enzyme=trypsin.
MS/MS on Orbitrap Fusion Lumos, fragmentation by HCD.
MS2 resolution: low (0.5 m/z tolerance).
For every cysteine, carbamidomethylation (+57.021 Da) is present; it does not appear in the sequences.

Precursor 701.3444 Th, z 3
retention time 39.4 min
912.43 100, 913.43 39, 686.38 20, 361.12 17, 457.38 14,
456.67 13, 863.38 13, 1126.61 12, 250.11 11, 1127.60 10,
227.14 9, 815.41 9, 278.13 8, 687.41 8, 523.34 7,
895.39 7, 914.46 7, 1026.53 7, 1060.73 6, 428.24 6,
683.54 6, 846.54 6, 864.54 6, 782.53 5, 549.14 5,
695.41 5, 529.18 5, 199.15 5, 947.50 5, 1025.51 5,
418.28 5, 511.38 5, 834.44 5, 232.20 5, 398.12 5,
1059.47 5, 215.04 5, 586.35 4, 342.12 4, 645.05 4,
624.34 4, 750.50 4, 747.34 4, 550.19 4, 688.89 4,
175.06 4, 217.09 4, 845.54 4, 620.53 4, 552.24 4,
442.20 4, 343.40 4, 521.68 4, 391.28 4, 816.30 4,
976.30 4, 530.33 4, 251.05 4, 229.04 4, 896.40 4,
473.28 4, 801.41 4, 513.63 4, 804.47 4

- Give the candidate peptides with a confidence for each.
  {"NYSAIAGDAITIPEYFSNR": 0.99}

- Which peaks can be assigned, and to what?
  912.43 = y7; 913.43 = y7 isotope; 686.38 = y5; 456.67 = y7^2+; 863.38 = b9; 1126.61 = y9; 250.11 = a2; 1127.60 = y9 isotope; 815.41 = y6; 278.13 = b2; 687.41 = y5 isotope; 523.34 = y4; 895.39 = y7-NH3; 864.54 = b9 isotope; 1025.51 = y8; 418.28 = b4-H2O; 816.30 = y6 isotope; 896.40 = y7-NH3 isotope

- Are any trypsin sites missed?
  None were missed.